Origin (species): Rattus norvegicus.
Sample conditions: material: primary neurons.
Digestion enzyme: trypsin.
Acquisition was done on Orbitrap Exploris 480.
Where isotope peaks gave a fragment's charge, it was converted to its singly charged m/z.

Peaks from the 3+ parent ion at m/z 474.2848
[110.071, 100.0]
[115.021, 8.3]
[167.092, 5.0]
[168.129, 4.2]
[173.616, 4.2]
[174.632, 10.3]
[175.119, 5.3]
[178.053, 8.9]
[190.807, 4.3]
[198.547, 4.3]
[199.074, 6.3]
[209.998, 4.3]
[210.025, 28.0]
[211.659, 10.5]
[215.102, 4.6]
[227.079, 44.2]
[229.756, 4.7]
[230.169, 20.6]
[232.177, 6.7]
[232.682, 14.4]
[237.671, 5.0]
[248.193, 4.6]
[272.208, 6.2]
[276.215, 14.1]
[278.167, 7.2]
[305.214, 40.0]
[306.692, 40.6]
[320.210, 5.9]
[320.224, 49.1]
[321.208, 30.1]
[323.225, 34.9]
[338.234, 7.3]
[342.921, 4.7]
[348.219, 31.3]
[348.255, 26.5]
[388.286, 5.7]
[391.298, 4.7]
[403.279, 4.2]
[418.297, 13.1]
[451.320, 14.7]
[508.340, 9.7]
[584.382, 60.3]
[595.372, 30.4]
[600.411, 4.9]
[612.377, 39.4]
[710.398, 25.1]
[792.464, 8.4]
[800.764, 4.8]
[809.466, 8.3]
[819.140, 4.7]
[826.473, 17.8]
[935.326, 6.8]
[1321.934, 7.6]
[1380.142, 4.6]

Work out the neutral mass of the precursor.
1419.833 Da, found by subtracting 1.00728 from the m/z and multiplying the difference by 3.

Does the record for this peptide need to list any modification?
Yes. Modification(s): a TMTpro tag on the N-terminus and a TMTpro tag on K8.

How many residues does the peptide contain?
8 residues long.

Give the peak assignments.
451.320 [y1 +K(tmtpro)] | 508.340 [y2 +G] | 595.372 [y3 +S] | 710.398 [y4 +D] | 809.466 [y5 +V] | 418.297 [b1 +(tmtpro)-I] | 612.377 [b3 +GH] | 306.692 [b3^2+] | 826.473 [b5 +VD] | 584.382 [a3] | 215.102 [int(VD)] | 110.071 [imm. H] | 305.214 [cleaved tag]

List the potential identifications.
(tmtpro)-IGHVDSGK(tmtpro)
Confidence: confident

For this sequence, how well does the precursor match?
The m/z calculates to 474.2850, so the error is -0.4 ppm.

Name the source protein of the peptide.
Elongation factor 1-alpha 1 (Eef1a1, P62630), residues 13 to 20 (other genes whose proteins hold it: 3).